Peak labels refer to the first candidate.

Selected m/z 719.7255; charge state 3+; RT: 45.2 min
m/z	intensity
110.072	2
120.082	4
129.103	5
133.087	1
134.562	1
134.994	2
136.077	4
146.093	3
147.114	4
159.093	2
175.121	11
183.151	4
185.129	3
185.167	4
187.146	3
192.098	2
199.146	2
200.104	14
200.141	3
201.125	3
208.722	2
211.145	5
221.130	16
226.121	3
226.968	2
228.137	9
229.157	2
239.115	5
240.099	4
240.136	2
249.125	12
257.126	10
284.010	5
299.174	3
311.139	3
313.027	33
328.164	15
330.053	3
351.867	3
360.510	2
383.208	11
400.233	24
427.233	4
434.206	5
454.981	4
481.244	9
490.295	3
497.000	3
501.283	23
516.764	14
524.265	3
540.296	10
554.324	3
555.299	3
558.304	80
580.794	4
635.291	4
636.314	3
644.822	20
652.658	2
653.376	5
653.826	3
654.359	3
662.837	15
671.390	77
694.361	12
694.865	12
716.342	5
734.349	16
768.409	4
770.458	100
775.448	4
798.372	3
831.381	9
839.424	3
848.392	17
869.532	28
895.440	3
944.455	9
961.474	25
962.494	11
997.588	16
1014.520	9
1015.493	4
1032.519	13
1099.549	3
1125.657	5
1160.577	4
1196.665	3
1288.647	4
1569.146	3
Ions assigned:
y1 175.121
y3 400.233
y4 501.283
y5 558.304
y6 671.390
y7 770.458
y8 869.532
y9 997.588
y10 1125.657
b2 249.125
b4 434.206
b6 635.291
b7 734.349
b8 848.392
b9 961.474
b10 1032.519
b11 1160.577
b12 1288.647
y3-NH3 383.208
y5-H2O 540.296
y6-H2O 653.376
y6-NH3 654.359
y9-H2O²⁺ 490.295
y10-H2O²⁺ 554.324
b7-H2O 716.342
b8-NH3 831.381
b9-NH3 944.455
b10-H2O 1014.520
b10-NH3 1015.493
a2 221.130
int IA 185.129
int VV 199.146
int AQ 200.104
int NI-CO 200.141
int PQ 226.121
int NI 228.137
int QQ 257.126
int NIA 299.174
int NVN 328.164
int NIAQ 427.233
F immonium 120.082
ID: TFGQSNVNIAQQVVIGTPQR
Estimated probability: 99%
Chemical formula: C93H153N29O30
Calculated mass: 2156.1338 Da
Matched intensity: 71%
From protein: Transcription factor Dp-1 (TFDP1, Q14186)
Protein positions: 50-69
Species: Homo sapiens
Order not shown by the fragments: T1-F2, G3-Q4, S5-N6, P18-Q19

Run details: This sample is of Homo sapiens origin. Digested with trypsin. Method used for fragmentation: HCD.